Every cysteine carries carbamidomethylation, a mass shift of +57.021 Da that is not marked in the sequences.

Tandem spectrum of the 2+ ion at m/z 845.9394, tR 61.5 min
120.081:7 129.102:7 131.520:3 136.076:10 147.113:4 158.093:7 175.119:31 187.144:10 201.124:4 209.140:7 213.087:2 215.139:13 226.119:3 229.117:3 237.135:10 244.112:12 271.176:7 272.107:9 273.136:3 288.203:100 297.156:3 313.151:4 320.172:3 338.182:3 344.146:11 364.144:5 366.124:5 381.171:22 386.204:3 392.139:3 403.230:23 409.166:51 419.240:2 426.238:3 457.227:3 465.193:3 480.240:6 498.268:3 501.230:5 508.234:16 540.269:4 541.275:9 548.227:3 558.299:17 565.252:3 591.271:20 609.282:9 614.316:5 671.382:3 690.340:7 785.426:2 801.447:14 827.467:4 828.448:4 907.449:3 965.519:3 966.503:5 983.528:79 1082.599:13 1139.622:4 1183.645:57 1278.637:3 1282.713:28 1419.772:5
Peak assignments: y(1)-NH3 at 158.093, y(1) at 175.119, internal-VT at 201.124, internal-HV-CO at 209.140, internal-PQ at 226.119, internal-HV at 237.135, a(2) at 244.112, b(2) at 272.107, internal-PQA at 297.156, internal-PTN at 313.151, internal-HVT-H2O at 320.172, internal-HVT at 338.182, a(3) at 381.171, b(3)-NH3 at 392.139, b(3) at 409.166, internal-PTNI at 426.238, a(4) at 480.240, b(4) at 508.234, y(5)-NH3 at 541.275, y(5) at 558.299, b(5)-H2O at 591.271, b(5) at 609.282, y(6) at 671.382, b(6)-H2O at 690.340, y(7) at 785.426, y(9)-H2O at 965.519, y(9)-NH3 at 966.503, y(9) at 983.528, y(10) at 1082.599, y(11) at 1183.645, y(12) at 1282.713, y(13) at 1419.772
Rank 1: (+26.02)-NMHVTVPTNIPQASR
Reliability: 90%
Theoretical neutral mass: 1689.8621 Da | Backbone bonds with an ion: 9 of 14 | Protein: Flagellar filament outer layer protein FlaA, putative (TDE_1408, Q73MU9) | Protein positions: 162-176 | Species: Treponema denticola | Measured neutral mass: 1689.864 Da

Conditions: organism=Treponema denticola ATCC 35405. Label-free proteomics of Treponema denticola outer membrane vesicles and cellular fractions to localise outer membrane proteins and lipoproteins. Whole cell samples are compared with other fractions across replicates. Recorded for this sample: strain: ATCC 35405. Digested with trypsin. Instrument: Q Exactive; fragmentation: HCD.